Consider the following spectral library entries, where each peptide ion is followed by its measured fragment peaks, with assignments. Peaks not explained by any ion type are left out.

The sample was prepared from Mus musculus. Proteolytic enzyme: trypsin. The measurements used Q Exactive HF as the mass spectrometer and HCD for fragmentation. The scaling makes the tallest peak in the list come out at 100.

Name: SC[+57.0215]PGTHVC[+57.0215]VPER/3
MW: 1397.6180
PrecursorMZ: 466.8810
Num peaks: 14
133.043 22 C(cam) immonium
158.092 28 y1-NH3+
175.119 100 y1+
220.074 21 a2+
248.069 36 b2+
384.186 17 y3-NH3+
393.188 25 internal PGTH
401.214 32 y3+
448.725 36 y7++
527.758 19 y9++
567.277 16 y10-H2O++
576.283 83 y10++
660.311 61 y5+
759.381 43 y6+
Chance of being right: 99%

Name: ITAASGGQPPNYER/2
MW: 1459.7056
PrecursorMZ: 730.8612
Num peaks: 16
136.075 17 Y immonium
175.119 44 y1+
187.143 13 a2+
197.128 24 b2-H2O+
215.138 38 b2+
230.113 7 internal AAS
268.165 32 b3-H2O+
286.176 9 b3+
601.256 7 internal PPNYE
678.317 10 y5+
775.372 100 y6+
960.449 10 y8+
1017.476 30 y9+
1104.507 34 y10+
1175.546 14 y11+
1246.576 14 y12+
Chance of being right: 99%